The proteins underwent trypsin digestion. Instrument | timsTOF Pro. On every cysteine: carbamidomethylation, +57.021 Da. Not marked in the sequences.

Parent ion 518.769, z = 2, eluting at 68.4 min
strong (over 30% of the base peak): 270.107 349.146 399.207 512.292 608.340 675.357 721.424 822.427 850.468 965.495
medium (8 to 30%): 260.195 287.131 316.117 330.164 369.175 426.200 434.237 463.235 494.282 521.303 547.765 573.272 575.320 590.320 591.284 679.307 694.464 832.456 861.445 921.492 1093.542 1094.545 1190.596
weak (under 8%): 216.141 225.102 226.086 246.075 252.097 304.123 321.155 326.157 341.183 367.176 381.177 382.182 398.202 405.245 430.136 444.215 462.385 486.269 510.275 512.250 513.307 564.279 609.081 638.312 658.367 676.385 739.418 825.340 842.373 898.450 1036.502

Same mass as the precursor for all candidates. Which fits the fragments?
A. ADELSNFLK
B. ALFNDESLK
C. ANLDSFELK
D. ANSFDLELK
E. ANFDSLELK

A, peptide ADELSNFLK. Per candidate, the matched b and y ions number 7 for A, 2 for B, 2 for C, 2 for D and 2 for E.

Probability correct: 0.99
Peak labels: y2 260.20 | y4 521.30 | y5 608.34 | y6 721.42 | y7 850.47 | y8 965.50 | b3 316.12 | y7-H2O 832.46 | ELS internal 330.16